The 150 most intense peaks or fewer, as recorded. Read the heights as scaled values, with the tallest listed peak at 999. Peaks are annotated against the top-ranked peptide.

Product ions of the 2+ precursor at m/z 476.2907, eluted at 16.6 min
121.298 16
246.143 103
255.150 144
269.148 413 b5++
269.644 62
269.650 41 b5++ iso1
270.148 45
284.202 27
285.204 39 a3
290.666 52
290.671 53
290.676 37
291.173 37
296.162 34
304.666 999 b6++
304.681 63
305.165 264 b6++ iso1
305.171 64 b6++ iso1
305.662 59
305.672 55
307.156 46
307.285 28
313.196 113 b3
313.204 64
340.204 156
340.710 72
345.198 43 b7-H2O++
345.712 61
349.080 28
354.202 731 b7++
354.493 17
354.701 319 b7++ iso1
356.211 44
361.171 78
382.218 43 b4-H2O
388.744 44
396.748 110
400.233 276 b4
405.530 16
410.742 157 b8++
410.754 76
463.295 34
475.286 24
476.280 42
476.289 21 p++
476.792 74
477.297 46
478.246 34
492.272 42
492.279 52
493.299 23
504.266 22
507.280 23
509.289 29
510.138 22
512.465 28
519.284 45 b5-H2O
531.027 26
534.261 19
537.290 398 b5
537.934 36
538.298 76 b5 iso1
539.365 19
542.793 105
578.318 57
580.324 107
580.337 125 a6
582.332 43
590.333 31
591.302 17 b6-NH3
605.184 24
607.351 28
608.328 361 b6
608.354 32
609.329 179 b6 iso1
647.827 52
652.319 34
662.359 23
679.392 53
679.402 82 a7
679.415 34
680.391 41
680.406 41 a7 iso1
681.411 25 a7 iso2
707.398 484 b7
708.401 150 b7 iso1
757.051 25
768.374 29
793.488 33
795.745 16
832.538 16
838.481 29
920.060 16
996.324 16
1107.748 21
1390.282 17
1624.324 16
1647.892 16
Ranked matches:
- RGVSHAVLL | strong
PTMs: none | Precursor error: +0.7 ppm | Organism: Mus musculus | Neutral mass: 950.567 Da | Order not shown by the fragments: R1-V3

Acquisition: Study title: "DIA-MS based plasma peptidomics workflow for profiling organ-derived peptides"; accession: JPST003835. The sample analysed here came from Mus musculus. Protease treatment was omitted before the peptides were measured. Mass spectrometer: timsTOF HT.